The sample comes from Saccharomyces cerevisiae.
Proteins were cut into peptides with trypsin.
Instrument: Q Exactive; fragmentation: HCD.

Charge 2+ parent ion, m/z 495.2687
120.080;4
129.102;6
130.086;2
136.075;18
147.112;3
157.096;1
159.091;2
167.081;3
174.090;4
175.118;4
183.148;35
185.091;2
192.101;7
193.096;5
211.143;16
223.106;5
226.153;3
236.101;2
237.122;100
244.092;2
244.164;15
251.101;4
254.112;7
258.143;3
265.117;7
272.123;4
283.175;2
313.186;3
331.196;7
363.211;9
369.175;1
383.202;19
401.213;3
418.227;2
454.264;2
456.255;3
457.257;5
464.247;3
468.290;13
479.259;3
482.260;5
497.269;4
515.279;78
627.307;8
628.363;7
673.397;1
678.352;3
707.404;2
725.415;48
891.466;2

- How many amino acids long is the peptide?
  Number of residues: 9.

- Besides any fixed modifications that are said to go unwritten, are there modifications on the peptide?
  No, nothing to report.

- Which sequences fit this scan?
  TYPLPSSPK
Confidence in the match: near certain

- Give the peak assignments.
  129.10,y1-H2O
130.09,y1-NH3
136.08,immonium Y
147.11,y1
157.10,int(PS-CO)
167.08,int(PS-H2O)
183.15,int(PL-CO)
185.09,int(PS)
211.14,int(PL)
226.15,y2-H2O
237.12,a2
244.16,y2
254.11,int(PSS-H2O)
258.14,y5++
265.12,b2
272.12,int(PSS)
313.19,y3-H2O
331.20,y3
363.21,y7++
369.18,int(PSSP)
418.23,y4
482.26,int(PLPSS)
497.27,y5-H2O
515.28,y5
628.36,y6
707.40,y7-H2O
725.42,y7